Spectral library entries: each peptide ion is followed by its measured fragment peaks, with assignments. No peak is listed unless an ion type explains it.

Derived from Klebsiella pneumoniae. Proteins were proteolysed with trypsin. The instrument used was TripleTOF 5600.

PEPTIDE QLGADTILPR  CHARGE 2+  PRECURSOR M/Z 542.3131
86.10 88 immonium L/I
175.12 57 y1
225.12 68 b2-NH3
272.17 64 y2
353.18 29 b4-NH3
368.23 36 y3-NH3
385.25 43 y3
599.37 71 y5
714.41 38 y6
785.44 14 y7
824.47 21 y8-H2O
842.48 100 y8
Chance of being right: 99%

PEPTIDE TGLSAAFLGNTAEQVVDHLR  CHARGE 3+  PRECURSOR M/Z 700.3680
84.04 33 immonium E-H2O
86.10 73 immonium L/I
120.08 47 immonium F
159.07 44 b2
341.19 38 b4-H2O
352.16 34 internal VDH
359.20 29 b4
425.26 100 y3
540.29 33 y4
639.37 29 y5
738.44 36 y6
866.49 33 y7
995.53 37 y8
1066.57 40 y9
1338.68 40 y12
Chance of being right: 99%